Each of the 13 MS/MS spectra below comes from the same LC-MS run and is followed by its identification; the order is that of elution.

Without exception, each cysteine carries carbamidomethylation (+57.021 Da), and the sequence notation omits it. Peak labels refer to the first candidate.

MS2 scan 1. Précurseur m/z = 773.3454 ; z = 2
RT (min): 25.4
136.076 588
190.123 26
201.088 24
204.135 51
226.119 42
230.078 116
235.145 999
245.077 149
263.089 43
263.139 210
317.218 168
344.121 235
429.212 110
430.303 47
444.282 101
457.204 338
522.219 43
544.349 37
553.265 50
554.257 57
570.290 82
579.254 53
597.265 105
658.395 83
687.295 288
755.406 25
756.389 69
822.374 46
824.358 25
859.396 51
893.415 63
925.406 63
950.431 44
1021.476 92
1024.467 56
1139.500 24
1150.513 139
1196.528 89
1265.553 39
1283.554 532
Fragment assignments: 235.145 [a2+] | 136.076 [imm. Y] | 1283.554 [y13+] | 687.295 [y7+] | 263.139 [b2+] | 245.077 [y2-H2O+] | 1196.528 [y12+] | 925.406 [y9+] | 554.257 [int. PQAGAE] | 1024.467 [y10+] | 859.396 [b8+] | 263.089 [y2+] | 522.219 [b5+] | 226.119 [int. PQ] | 1265.553 [y13-H2O+] | 824.358 [y8+] | 1139.500 [y11+] | 201.088 [int. AE]
ID: YVSGDVTHPQAGAED
How sure: very high
Elemental formula: C65H96N18O26
Bond coverage: 8 of 14
Protein's organism: Homo sapiens
Observed mass: 1544.676 Da

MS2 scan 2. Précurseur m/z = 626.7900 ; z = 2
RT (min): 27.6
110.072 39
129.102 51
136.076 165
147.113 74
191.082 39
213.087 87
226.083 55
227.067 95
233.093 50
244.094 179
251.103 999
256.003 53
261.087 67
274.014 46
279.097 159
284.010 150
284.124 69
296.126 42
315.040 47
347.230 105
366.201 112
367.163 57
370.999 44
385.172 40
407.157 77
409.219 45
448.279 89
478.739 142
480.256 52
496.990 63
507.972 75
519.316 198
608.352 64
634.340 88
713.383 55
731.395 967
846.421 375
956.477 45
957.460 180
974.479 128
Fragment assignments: 251.103 [a2+] | 731.395 [y7+] | 846.421 [y8+] | 519.316 [y5+] | 957.460 [y9-NH3+] | 244.094 [int. QD] | 136.076 [imm. Y] | 279.097 [b2+] | 478.739 [y9-H2O++] | 974.479 [y9+] | 366.201 [y7++] | 347.230 [y3+] | 448.279 [y4+] | 634.340 [y6+] | 213.087 [int. DP] | 407.157 [b3+] | 147.113 [y1+] | 284.124 [int. PDA] | 261.087 [b2-H2O+] | 713.383 [y7-H2O+] | 129.102 [y1-H2O+] | 956.477 [y9-H2O+] | 385.172 [int. PDAT]
ID: DYQDPDATSLK
How sure: very high
Elemental formula: C53H81N13O22
Bond coverage: 8 of 10
Protein's organism: Homo sapiens
Observed mass: 1251.565 Da

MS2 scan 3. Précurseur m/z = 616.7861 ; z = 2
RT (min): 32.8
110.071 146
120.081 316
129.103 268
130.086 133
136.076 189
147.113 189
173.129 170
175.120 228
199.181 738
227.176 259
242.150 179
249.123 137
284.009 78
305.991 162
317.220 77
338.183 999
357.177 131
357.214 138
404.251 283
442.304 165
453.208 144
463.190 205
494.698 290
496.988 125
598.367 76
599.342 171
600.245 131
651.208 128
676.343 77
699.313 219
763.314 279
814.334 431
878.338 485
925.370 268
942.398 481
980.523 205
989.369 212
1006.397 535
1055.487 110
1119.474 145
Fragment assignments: 338.183 [y2+] | 199.181 [a2+] | 1006.397 [y7+] | 878.338 [y6+] | 942.398 [y7-CH4SO+] | 814.334 [y6-CH4SO+] | 494.698 [y7-H2O++] | 763.314 [y5+] | 227.176 [b2+] | 175.120 [y1+] | 699.313 [y5-CH4SO+] | 989.369 [y7-NH3+] | 136.076 [imm. Y] | 242.150 [int. LQ] | 1119.474 [y8+] | 453.208 [y3+] | 600.245 [y4+] | 357.177 [int. LQD] | 1055.487 [y8-CH4SO+]
ID: ILQDYM(+15.99)DYR
How sure: very high
Elemental formula: C54H81N13O18S
Bond coverage: 8 of 8
Protein's organism: Homo sapiens
Observed mass: 1231.558 Da

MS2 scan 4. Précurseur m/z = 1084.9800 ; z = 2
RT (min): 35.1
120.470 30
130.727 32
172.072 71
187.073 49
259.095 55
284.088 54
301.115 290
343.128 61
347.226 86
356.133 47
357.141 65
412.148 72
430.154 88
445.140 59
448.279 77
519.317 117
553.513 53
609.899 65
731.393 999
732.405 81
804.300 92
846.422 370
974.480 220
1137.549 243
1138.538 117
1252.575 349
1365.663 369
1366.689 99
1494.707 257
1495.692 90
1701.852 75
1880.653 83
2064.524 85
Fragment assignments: 731.393 [y7+] | 846.422 [y8+] | 1365.663 [y12+] | 1252.575 [y11+] | 301.115 [b3+] | 1494.707 [y13+] | 1137.549 [y10+] | 974.480 [y9+] | 519.317 [y5+] | 804.300 [b8+] | 430.154 [b4+] | 347.226 [y3+] | 448.279 [y4+] | 412.148 [b4-H2O+] | 172.072 [b2+] | 259.095 [int. EE] | 284.088 [b3-NH3+] | 187.073 [int. GE]
ID: NGEESSAELDYQDPDATSLK
How sure: very high
Elemental formula: C89H137N23O40
Bond coverage: 13 of 19
Protein's organism: Homo sapiens
Observed mass: 2167.945 Da

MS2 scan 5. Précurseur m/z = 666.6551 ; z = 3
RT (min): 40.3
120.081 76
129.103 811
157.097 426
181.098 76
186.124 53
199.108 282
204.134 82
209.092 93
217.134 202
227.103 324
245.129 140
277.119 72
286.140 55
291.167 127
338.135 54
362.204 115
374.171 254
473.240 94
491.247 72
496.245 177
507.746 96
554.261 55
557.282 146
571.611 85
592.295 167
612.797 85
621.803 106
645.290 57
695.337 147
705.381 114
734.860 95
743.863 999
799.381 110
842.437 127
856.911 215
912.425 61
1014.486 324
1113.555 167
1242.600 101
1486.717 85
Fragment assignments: 743.863 [y14++] | 129.103 [a2+] | 157.097 [b2+] | 1014.486 [y10+] | 227.103 [int. EP] | 199.108 [int. EP-CO] | 374.171 [int. EPF] | 856.911 [y16++] | 217.134 [int. PF-CO] | 592.295 [y6+] | 1113.555 [y11+] | 695.337 [y13++] | 557.282 [y11++] | 245.129 [int. PF] | 842.437 [y8+] | 291.167 [y3+] | 362.204 [y4+] | 705.381 [y7+] | 799.381 [y15-H2O++] | 621.803 [y12++] | 1242.600 [y12+] | 507.746 [y10++] | 734.860 [y14-H2O++] | 473.240 [y5-H2O+] | 209.092 [int. EP-H2O] | 571.611 [y16+++] | 612.797 [y12-H2O++] | 1486.717 [y14+] | 204.134 [y2+] | 120.081 [imm. F] | 277.119 [int. FE] | 491.247 [y5+] | 912.425 [y17-H2O++] | 645.290 [int. PFEVGD] | 286.140 [b3+] | 186.124 [y2-H2O+]
ID: GVEPEPFEVGDHLTEASGK
How sure: very high
Elemental formula: C87H132N22O32
Bond coverage: 14 of 18
Protein's organism: Homo sapiens
Observed mass: 1996.943 Da

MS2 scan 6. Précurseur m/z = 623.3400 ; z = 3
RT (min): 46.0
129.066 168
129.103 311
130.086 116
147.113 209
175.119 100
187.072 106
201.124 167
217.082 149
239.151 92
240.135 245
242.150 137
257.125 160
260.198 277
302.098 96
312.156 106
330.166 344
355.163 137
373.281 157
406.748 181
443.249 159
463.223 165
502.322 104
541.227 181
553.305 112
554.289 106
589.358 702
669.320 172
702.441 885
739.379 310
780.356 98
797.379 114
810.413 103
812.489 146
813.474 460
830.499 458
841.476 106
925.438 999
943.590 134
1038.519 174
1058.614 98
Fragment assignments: 925.438 [b10+] | 702.441 [y6+] | 589.358 [y5+] | 813.474 [y7-NH3+] | 830.499 [y7+] | 330.166 [int. LSE] | 129.103 [y1-H2O+] | 739.379 [b8+] | 260.198 [y2+] | 240.135 [int. PAA] | 147.113 [y1+] | 406.748 [y7-H2O++] | 541.227 [int. PAADAD] | 1038.519 [b11+] | 129.066 [b2+] | 201.124 [int. LS] | 463.223 [b10++] | 257.125 [b3+] | 443.249 [int. LSEI] | 373.281 [y3+] | 217.082 [int. SE] | 812.489 [y7-H2O+] | 242.150 [int. LQ] | 355.163 [int. PAAD] | 943.590 [y8+] | 130.086 [y1-NH3+] | 553.305 [b6+] | 312.156 [int. LSE-H2O] | 187.072 [int. AD] | 502.322 [y4+] | 810.413 [b9+] | 1058.614 [y9+] | 302.098 [int. DAD]
ID: GAQKPAADADLQLSEILK
How sure: high
Elemental formula: C81H138N22O28
Bond coverage: 13 of 17
Protein's organism: Homo sapiens
Observed mass: 1866.998 Da

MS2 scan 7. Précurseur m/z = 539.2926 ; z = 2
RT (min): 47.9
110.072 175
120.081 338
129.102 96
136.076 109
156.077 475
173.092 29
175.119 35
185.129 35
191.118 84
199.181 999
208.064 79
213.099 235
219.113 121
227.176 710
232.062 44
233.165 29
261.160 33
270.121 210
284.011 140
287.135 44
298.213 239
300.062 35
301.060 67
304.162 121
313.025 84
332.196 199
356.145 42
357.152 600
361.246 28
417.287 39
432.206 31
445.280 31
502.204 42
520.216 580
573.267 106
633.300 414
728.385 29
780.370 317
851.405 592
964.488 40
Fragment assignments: 199.181 [a2+] | 227.176 [b2+] | 357.152 [y4+] | 851.405 [y8+] | 520.216 [y5+] | 156.077 [y1+] | 633.300 [y6+] | 120.081 [imm. F] | 780.370 [y7+] | 298.213 [b3+] | 213.099 [y2+] | 270.121 [y3+] | 332.196 [int. LAF] | 110.072 [imm. H] | 219.113 [int. AF] | 136.076 [imm. Y] | 191.118 [int. AF-CO] | 502.204 [y5-H2O+] | 964.488 [y9+] | 417.287 [a4+] | 185.129 [int. LA] | 261.160 [int. FL] | 445.280 [b4+] | 233.165 [int. FL-CO]
ID: LLAFLYSGGH
How sure: very high
Elemental formula: C52H76N12O13
Bond coverage: 9 of 9
Protein's organism: Homo sapiens
Observed mass: 1076.571 Da

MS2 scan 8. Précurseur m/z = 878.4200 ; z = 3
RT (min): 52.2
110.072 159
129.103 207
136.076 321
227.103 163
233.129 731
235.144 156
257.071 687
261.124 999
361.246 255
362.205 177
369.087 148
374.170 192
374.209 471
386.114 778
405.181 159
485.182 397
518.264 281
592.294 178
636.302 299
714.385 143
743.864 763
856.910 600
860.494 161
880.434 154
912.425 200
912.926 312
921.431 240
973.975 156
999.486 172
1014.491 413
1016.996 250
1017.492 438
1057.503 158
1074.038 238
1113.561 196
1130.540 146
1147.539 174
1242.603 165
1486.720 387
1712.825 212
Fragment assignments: 261.124 [b2+] | 743.864 [y14++] | 233.129 [a2+] | 856.910 [y16++] | 374.209 [b3+] | 1014.491 [y10+] | 1486.720 [y14+] | 136.076 [imm. Y] | 912.926 [y17-NH3++] | 636.302 [b5+] | 921.431 [b8+] | 1712.825 [y16+] | 129.103 [y1-H2O+] | 912.425 [y17-H2O++] | 1113.561 [y11+] | 374.170 [int. EPF] | 592.294 [y6+] | 362.205 [y4+] | 1147.539 [b10+] | 999.486 [y19++] | 1242.603 [y12+] | 227.103 [int. EP] | 110.072 [imm. H] | 1130.540 [y21++]
ID: PYLFDGVEPEPFEVGDHLTEASGK
How sure: high
Elemental formula: C120H173N27O40
Bond coverage: 10 of 23
Protein's organism: Homo sapiens
Observed mass: 2632.238 Da

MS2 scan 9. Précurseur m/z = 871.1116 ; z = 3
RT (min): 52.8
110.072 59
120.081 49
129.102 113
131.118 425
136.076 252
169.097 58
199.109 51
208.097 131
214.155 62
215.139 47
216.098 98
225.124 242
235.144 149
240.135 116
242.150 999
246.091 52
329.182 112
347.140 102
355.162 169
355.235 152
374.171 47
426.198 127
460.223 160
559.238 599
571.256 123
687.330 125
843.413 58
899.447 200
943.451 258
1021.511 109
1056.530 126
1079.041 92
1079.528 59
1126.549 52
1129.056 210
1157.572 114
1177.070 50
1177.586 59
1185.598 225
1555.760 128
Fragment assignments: 242.150 [b2+] | 559.238 [y6+] | 943.451 [y10+] | 225.124 [b2-NH3+] | 1185.598 [y23++] | 1129.056 [y22++] | 899.447 [y18++] | 355.162 [int. PAAD] | 460.223 [int. LTNM] | 355.235 [b3+] | 1555.760 [y16+] | 426.198 [int. PAADA] | 1056.530 [y11+] | 687.330 [y7+] | 240.135 [int. PAA] | 1157.572 [y12+] | 329.182 [int. LTN] | 1021.511 [y20++] | 347.140 [int. TNM] | 216.098 [int. TN] | 214.155 [a2+] | 110.072 [imm. H] | 169.097 [int. PA] | 246.091 [int. NM] | 1177.070 [y23-NH3++] | 120.081 [imm. F] | 215.139 [int. LT]
ID: LQLTNMIIEGGHFTLGAQKPAADAD
How sure: high
Elemental formula: C114H183N31O37S
Bond coverage: 10 of 24
Protein's organism: Homo sapiens
Observed mass: 2610.313 Da

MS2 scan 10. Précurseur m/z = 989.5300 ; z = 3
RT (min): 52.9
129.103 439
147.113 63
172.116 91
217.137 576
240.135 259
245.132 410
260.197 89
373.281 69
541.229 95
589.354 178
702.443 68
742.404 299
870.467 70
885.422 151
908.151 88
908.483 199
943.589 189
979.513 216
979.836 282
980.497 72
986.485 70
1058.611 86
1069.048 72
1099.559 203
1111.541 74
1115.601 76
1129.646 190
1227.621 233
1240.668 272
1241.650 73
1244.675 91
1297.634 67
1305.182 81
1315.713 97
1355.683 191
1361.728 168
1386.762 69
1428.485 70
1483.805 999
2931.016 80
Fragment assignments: 1483.805 [y14+] | 217.137 [a2+] | 129.103 [y1-H2O+] | 245.132 [b2+] | 1240.668 [y24++] | 240.135 [int. PAA] | 1227.621 [b12+] | 1099.559 [b10+] | 908.483 [y26+++ isotope] | 1355.683 [b13+] | 1129.646 [y10+] | 943.589 [y8+] | 589.354 [y5+] | 1361.728 [y26++] | 885.422 [b8+] | 1315.713 [y12+] | 541.229 [int. PAADAD] | 1244.675 [y11+] | 260.197 [y2+] | 908.151 [y26+++] | 1058.611 [y9+] | 1305.182 [y25++] | 1069.048 [b21++] | 986.485 [b9+] | 1386.762 [y13+] | 373.281 [y3+] | 702.443 [y6+] | 1297.634 [b25++] | 147.113 [y1+]
ID: MIIEGGHFTLGAQKPAADADLQLSEILK
How sure: very high
Elemental formula: C132H216N34O41S
Bond coverage: 21 of 27
Protein's organism: Homo sapiens
Observed mass: 2965.568 Da

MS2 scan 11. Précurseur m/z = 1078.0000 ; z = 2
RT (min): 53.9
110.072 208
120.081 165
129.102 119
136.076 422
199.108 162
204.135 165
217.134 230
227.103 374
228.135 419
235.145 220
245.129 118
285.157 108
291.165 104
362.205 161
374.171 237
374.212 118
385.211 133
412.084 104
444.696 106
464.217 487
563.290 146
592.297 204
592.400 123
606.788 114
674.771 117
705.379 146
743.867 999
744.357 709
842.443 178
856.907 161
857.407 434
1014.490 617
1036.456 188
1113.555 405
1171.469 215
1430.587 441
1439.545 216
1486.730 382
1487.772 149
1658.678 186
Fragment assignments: 743.867 [y14++] | 1014.490 [y10+] | 1113.555 [y11+] | 1486.730 [y14+] | 374.171 [int. EPF] | 110.072 [imm. H] | 592.297 [y6+] | 842.443 [y8+] | 204.135 [y2+] | 120.081 [imm. F] | 856.907 [y16++] | 362.205 [y4+] | 705.379 [y7+] | 129.102 [y1-H2O+] | 291.165 [y3+]
ID: (+42.01)-DGVEPEPFEVGDHLTEASGK
How sure: very high
Elemental formula: C93H139N23O36
Bond coverage: 10 of 19
Protein's organism: Homo sapiens
Observed mass: 2153.985 Da

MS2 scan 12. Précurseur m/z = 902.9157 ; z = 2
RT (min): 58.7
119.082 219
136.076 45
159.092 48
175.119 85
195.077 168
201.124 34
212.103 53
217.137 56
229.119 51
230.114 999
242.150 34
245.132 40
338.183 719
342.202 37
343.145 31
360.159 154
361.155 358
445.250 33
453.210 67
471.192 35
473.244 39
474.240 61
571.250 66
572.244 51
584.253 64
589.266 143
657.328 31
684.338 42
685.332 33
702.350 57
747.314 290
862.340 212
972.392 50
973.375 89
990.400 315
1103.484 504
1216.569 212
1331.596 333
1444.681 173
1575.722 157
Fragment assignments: 230.114 [b2+] | 338.183 [y2+] | 1103.484 [y8+] | 361.155 [b3+] | 1331.596 [y10+] | 990.400 [y7+] | 747.314 [y5+] | 862.340 [y6+] | 1216.569 [y9+] | 1444.681 [y11+] | 1575.722 [y12+] | 360.159 [int. MLD] | 589.266 [b5+] | 973.375 [y7-NH3+] | 175.119 [y1+] | 453.210 [y3+] | 571.250 [b5-H2O+] | 584.253 [y4+] | 474.240 [b4+] | 702.350 [b6+] | 217.137 [int. ML-CO] | 212.103 [b2-H2O+] | 572.244 [b5-NH3+] | 229.119 [int. LD] | 972.392 [y7-H2O+] | 136.076 [imm. Y] | 684.338 [b6-H2O+] | 245.132 [int. ML] | 473.244 [int. MLDI] | 342.202 [int. LDI] | 201.124 [int. LD-CO] | 242.150 [int. LQ] | 343.145 [b3-H2O+]
ID: TQMLDILQDYMDYR
How sure: very high
Elemental formula: C78H121N19O26S2
Bond coverage: 12 of 13
Protein's organism: Homo sapiens
Observed mass: 1803.817 Da

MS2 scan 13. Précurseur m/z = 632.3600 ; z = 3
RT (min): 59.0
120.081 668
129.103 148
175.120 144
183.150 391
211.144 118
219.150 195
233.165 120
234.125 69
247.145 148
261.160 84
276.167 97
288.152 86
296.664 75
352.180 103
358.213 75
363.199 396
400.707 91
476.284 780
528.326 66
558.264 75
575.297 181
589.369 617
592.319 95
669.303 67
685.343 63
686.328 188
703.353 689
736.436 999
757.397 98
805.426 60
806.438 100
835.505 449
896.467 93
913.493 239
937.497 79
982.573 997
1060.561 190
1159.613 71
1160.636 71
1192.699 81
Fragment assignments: 736.436 [y6+] | 982.573 [y8+] | 476.284 [y4+] | 703.353 [b6+] | 120.081 [imm. F] | 589.369 [y5+] | 835.505 [y7+] | 363.199 [y3+] | 183.150 [int. PI-CO] | 913.493 [b8+] | 219.150 [int. FV-CO] | 1060.561 [b9+] | 686.328 [b6-NH3+] | 575.297 [b5+] | 247.145 [int. FV] | 175.120 [y1+] | 233.165 [int. IF-CO] | 211.144 [int. PI] | 352.180 [b6++] | 276.167 [y2+] | 896.467 [b8-NH3+] | 400.707 [b7++] | 288.152 [b5++] | 261.160 [int. IF] | 358.213 [int. PIF] | 558.264 [b5-NH3+] | 685.343 [b6-H2O+]
ID: KNFGQQPIFVFLLSTR
How sure: very high
Elemental formula: C90H139N23O22
Bond coverage: 11 of 15
Protein's organism: Homo sapiens
Observed mass: 1894.058 Da

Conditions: The biological material was derived from Homo sapiens. The data were collected using HCD fragmentation.